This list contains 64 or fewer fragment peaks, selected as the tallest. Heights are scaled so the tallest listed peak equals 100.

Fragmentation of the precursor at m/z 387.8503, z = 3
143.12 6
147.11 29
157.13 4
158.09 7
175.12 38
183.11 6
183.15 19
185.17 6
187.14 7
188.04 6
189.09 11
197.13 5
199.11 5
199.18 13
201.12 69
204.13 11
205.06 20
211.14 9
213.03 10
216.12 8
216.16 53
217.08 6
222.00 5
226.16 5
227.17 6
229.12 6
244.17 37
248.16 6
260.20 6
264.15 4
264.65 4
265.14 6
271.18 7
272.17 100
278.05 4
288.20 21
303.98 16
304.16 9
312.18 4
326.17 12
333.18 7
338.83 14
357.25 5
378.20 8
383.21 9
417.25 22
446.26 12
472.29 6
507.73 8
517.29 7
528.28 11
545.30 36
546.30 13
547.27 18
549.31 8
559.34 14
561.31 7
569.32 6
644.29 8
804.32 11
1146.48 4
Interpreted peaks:
* 147.11 = y1
* 248.16 = y2
* 265.14 = y5++
* 644.29 = y6
* 804.32 = y7
* 507.73 = y9++
* 338.83 = y9+++
Plausible peptides:
* FPLC[Carbamidomethyl]DGSHTK [highly likely, 90%]
Calculated mass: 1160.5284 Da
Mass error: +0.5 ppm
Bonds covered: 6 of 9
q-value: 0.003
Protein match: CDGSH iron-sulfur domain-containing protein 1 (CISD1, Q3ZBU2)
Location: 78-87
Measured neutral mass: 1160.529 Da
Order taken from the database: P2-L3, G6-H8

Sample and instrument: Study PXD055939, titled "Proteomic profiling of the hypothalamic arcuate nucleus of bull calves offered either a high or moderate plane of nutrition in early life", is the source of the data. Material from Bos taurus was analysed. Sample conditions: material: hypothalamic arcuate nucleus. Cleavage enzyme: trypsin. Instrument: Q Exactive HF (fragmentation by HCD).